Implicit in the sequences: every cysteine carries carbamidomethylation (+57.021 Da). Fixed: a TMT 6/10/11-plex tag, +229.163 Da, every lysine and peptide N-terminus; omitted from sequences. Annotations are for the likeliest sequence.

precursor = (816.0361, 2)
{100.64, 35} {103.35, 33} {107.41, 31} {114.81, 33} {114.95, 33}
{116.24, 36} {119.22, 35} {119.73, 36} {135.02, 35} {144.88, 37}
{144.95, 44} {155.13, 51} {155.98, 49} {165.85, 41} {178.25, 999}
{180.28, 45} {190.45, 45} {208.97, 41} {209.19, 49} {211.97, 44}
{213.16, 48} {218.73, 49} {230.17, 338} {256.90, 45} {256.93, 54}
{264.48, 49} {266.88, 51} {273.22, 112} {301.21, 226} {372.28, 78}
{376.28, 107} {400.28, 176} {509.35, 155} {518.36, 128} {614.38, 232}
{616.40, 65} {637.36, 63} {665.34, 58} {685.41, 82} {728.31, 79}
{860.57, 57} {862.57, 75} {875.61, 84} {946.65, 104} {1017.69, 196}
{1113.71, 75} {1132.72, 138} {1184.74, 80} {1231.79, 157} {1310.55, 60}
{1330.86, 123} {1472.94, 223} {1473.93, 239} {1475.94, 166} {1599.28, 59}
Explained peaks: {"376.28": "y1", "518.36": "y3", "875.61": "y4", "946.65": "y5", "1017.69": "y6", "509.35": "y6²⁺", "1132.72": "y7", "1231.79": "y8", "616.40": "y8²⁺", "1330.86": "y9", "301.21": "b1", "400.28": "b2", "614.38": "b4", "685.41": "b5", "1113.71": "b7", "1184.74": "b8", "273.22": "a1", "372.28": "a2", "230.17": "cleaved tag"}
Suggested sequence: AVVDAAKAAK
Match probability: 99%
Alternative assignments: none close
Mods: only the fixed ones | Formula: C65[13C]12H134N15[15N]3O19 | Mass error: +11.7 ppm | Share of listed intensity explained: 46% | Protein: Uncharacterized protein (Dhaf_3720, B8FRH6) | Species: Desulfitobacterium hafniense

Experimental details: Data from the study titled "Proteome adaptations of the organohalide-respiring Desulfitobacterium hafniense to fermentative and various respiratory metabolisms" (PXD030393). Sample from Desulfitobacterium hafniense DCB-2. Cleaved with trypsin. Spectra were recorded on Orbitrap Fusion Lumos using HCD fragmentation.